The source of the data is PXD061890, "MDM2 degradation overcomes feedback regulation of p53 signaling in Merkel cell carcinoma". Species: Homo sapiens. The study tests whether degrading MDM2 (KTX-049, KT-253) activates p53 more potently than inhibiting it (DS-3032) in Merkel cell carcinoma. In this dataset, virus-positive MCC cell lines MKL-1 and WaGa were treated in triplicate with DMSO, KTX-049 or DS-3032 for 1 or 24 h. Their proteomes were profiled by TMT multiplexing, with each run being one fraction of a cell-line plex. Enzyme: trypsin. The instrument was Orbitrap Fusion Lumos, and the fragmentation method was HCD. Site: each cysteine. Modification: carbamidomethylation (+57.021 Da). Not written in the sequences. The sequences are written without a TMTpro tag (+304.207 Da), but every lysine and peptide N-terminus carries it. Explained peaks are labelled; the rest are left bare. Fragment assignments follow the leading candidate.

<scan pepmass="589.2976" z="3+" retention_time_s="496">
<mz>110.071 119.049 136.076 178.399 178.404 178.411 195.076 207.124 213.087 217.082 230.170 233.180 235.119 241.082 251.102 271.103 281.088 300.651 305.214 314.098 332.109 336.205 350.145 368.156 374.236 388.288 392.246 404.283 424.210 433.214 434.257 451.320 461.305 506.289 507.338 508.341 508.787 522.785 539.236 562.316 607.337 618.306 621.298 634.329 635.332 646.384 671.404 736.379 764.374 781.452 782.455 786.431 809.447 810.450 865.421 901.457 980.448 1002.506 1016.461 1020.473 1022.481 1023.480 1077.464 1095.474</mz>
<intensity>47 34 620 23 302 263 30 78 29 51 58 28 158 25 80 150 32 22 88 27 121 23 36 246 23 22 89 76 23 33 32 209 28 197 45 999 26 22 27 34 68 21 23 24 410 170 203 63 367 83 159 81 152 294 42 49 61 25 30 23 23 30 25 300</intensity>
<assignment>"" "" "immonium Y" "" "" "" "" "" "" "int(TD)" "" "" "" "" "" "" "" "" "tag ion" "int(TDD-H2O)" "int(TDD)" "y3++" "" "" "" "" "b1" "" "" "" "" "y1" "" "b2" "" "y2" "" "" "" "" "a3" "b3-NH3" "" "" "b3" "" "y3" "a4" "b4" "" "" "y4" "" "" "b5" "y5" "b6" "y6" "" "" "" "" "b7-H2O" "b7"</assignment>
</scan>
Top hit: SNEETDDYGK
Confidence: confident
Lower-ranked matches: none close
Mods: only the fixed ones
Chemical formula: C62[13C]14H118N14[15N]4O29
Precursor error: +2.6 ppm
Intensity explained: 58%
Backbone bonds with an ion: 9 of 9
Source protein: Cyclin-dependent kinase 12 (CDK12, Q9NYV4)
Position in protein: 154-163
Observed mass: 1764.871 Da
Order taken from the database: none